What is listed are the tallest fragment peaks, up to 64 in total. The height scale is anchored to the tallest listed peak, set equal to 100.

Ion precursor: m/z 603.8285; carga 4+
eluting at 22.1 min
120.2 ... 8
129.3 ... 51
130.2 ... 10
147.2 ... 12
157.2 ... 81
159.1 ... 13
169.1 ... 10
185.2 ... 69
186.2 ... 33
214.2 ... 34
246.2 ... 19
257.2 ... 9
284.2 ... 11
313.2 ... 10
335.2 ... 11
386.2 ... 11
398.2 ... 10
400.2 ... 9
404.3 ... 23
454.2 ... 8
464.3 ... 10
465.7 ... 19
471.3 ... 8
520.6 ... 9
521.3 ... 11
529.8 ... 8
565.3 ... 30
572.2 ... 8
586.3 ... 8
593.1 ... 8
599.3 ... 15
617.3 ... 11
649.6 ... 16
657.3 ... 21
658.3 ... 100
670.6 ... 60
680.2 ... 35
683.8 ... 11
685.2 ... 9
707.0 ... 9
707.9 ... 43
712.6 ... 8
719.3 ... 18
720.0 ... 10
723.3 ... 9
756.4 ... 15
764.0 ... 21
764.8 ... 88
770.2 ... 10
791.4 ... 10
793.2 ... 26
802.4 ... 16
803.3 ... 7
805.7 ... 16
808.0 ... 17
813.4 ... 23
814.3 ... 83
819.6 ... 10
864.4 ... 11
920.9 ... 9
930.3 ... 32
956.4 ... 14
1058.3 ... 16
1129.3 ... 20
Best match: AGKFPALLSHQESMIGKIEEVK
Confidence in the match: 0.99
Modifications: none
Molecular formula: C108H178N28O32S
Calculated monoisotopic mass: 2411.2883 Da
Mass error: -1.4 ppm
Intensity explained: 31%
Bonds covered: 13 of 21
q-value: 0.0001
Protein match: Large ribosomal subunit protein uL1 (RpL10Ab, Q9VTP4)
Location: 131-152
Protein's organism: Drosophila melanogaster
Residues whose order the peaks leave open: A1-K3, H10-S13, M14-I15, G16-K17, I18-E19
Explained peaks:
120.2 ... 8 "Imm-F"
129.3 ... 51 "b2 or b3²⁺"
130.2 ... 10 "?"
147.2 ... 12 "y1"
157.2 ... 81 "?"
159.1 ... 13 "?"
169.1 ... 10 "?"
185.2 ... 69 "?"
186.2 ... 33 "?"
214.2 ... 34 "?"
246.2 ... 19 "y2"
257.2 ... 9 "b3"
284.2 ... 11 "?"
313.2 ... 10 "?"
335.2 ... 11 "?"
386.2 ... 11 "b4-H2O"
398.2 ... 10 "?"
400.2 ... 9 "?"
404.3 ... 23 "b4"
454.2 ... 8 "?"
464.3 ... 10 "?"
465.7 ... 19 "?"
471.3 ... 8 "?"
520.6 ... 9 "?"
521.3 ... 11 "?"
529.8 ... 8 "?"
565.3 ... 30 "?"
572.2 ... 8 "b6"
586.3 ... 8 "?"
593.1 ... 8 "?"
599.3 ... 15 "?"
617.3 ... 11 "y5"
649.6 ... 16 "?"
657.3 ... 21 "?"
658.3 ... 100 "?"
670.6 ... 60 "y18³⁺"
680.2 ... 35 "b19³⁺"
683.8 ... 11 "b13²⁺"
685.2 ... 9 "?"
707.0 ... 9 "?"
707.9 ... 43 "?"
712.6 ... 8 "?"
719.3 ... 18 "?"
720.0 ... 10 "?"
723.3 ... 9 "b20³⁺"
756.4 ... 15 "?"
764.0 ... 21 "?"
764.8 ... 88 "y13²⁺"
770.2 ... 10 "?"
791.4 ... 10 "?"
793.2 ... 26 "?"
802.4 ... 16 "y7"
803.3 ... 7 "y7 isotope"
805.7 ... 16 "?"
808.0 ... 17 "y14²⁺"
813.4 ... 23 "?"
814.3 ... 83 "?"
819.6 ... 10 "?"
864.4 ... 11 "y15²⁺"
920.9 ... 9 "y16²⁺"
930.3 ... 32 "?"
956.4 ... 14 "y17²⁺"
1058.3 ... 16 "?"
1129.3 ... 20 "?"

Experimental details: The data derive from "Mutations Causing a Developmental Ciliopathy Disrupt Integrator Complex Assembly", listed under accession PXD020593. Species in the dataset: Drosophila melanogaster and Homo sapiens. The protein sample was treated with trypsin for digestion. Acquisition was done on Orbitrap Fusion. The fragment scans are low resolution (about ±0.5 m/z).